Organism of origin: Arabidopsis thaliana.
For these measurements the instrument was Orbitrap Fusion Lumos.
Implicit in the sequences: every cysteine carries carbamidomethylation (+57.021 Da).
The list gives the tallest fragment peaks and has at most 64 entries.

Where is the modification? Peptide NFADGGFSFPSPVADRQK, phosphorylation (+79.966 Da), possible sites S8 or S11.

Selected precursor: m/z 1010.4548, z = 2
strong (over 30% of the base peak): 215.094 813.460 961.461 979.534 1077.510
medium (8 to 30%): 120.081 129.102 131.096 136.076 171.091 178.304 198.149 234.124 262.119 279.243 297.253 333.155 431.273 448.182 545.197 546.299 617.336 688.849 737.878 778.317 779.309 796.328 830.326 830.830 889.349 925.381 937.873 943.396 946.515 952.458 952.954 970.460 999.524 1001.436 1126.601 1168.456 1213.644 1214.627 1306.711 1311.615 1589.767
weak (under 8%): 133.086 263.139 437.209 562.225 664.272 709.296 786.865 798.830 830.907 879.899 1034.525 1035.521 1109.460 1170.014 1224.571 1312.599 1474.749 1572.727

Evidence: b8 at 796.328, b9 at 943.396 and y9 at 1077.510. Fits S11. Does not fit S8. Site = S11; peptide = NFADGGFSFPS[+79.9663]PVADRQK.

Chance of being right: 0.99
Interpreted peaks:
431.27  y3 +RQK
546.30  y4 +D
617.34  y5 +A
813.46  y7 +PV
1077.51  y9 +PS[+79.9663]
1224.57  y10 +F
1311.62  y11 +S
1572.73  y14 +GGF
786.87  y14²⁺
879.90  y16²⁺ +AD
262.12  b2 +NF
333.16  b3 +A
448.18  b4 +D
562.23  b6 +GG
709.30  b7 +F
796.33  b8 +S
943.40  b9 +F
129.10  y1-H2O
979.53  y9-H3PO4
1126.60  y10-H3PO4
1213.64  y11-H3PO4
1474.75  y14-H3PO4
737.88  y14-H3PO4²⁺
1589.77  y15-H3PO4
830.91  y16-H3PO4²⁺
545.20  b6-NH3
778.32  b8-H2O
779.31  b8-NH3
925.38  b9-H2O
1109.46  b11-H3PO4
234.12  a2
961.46  prec-H3PO4²⁺
1001.44  prec-H2O²⁺
120.08  imm. F
1214.63  y11-H3PO4+i
1312.60  y11+i